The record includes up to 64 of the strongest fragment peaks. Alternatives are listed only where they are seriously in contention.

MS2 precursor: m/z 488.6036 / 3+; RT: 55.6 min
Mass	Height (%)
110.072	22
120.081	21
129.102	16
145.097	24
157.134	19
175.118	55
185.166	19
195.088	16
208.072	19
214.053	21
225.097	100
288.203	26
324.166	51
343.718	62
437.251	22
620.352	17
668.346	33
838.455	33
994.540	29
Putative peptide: SHVLPEDIRELR
Posterior probability: 99%
Matched intensity: 59%
Backbone bonds with an ion: 6 of 11
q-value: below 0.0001
Precursor neutral mass: 1462.789 Da
Order taken from the database: S1-H2, P5-D7, I8-E10
Marked peaks: imm. H at 110.072 | y(1)+ at 175.118 | b(2)+ at 225.097 | y(2)+ at 288.203 | b(3)+ at 324.166 | y(5)++ at 343.718 | b(4)+ at 437.251 | y(10)++ at 620.352

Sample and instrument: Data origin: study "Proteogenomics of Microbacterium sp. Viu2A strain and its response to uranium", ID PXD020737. The sample was prepared from Microbacterium sp. Sample conditions: strain: Viu2A. The proteins were cleaved with trypsin. The data come from Q Exactive HF.